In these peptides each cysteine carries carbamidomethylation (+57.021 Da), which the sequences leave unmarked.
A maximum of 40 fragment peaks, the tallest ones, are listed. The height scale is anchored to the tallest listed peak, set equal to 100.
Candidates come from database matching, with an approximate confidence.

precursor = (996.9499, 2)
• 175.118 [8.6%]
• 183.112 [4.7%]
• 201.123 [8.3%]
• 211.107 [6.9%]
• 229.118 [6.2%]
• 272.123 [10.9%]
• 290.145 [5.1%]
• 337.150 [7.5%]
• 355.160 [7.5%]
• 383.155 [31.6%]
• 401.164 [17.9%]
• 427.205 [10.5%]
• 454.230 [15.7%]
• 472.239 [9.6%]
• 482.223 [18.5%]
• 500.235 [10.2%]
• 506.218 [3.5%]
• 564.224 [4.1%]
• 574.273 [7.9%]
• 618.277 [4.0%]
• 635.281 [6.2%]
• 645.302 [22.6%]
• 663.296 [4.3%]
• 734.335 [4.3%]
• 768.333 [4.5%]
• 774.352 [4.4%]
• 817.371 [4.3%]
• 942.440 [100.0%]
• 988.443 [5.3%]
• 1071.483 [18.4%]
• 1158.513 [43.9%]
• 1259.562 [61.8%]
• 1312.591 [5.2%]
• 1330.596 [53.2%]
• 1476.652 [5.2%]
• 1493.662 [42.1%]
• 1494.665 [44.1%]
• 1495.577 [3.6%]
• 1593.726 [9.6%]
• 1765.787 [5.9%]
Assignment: EVGDVYATSEPAEAFHDR, probability 99%
Theoretical neutral mass: 1991.8861 Da
Precursor error: -0.4 ppm
Species: Sordaria macrospora
Precursor neutral mass: 1991.885 Da
Residues the ladder does not order: E1-V2, G3-D4, P11-A12
Identified fragments:
- y(1), 175.118
- a(2), 201.123
- b(2)-H2O, 211.107
- b(2), 229.118
- int VGD, 272.123
- y(2), 290.145
- b(4)-H2O, 383.155
- b(4), 401.164
- y(3), 427.205
- a(5), 472.239
- b(5)-H2O, 482.223
- b(5), 500.235
- y(4), 574.273
- y(5), 645.302
- b(6), 663.296
- b(7), 734.335
- y(6), 774.352
- b(8)-H2O, 817.371
- y(8), 942.440
- precursor-NH3^2, 988.443
- y(9), 1071.483
- y(10), 1158.513
- y(11), 1259.562
- y(12)-H2O, 1312.591
- y(12), 1330.596
- y(13), 1493.662
- y(13) M+1, 1494.665

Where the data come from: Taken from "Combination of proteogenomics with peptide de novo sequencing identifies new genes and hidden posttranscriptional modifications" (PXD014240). The sample analysed here came from Sordaria macrospora. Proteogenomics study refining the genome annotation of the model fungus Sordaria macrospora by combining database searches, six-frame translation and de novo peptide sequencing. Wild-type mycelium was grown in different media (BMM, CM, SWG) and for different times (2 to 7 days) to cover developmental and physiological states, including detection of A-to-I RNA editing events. Conditions of this sample: strain: R19027 (wild type); genotype: wild type; genome: PRJNA391581; material: mycelium; time: 7 days; medium: BMM liquid medium; method: trypsin digestion, pH 8. The protease here was trypsin.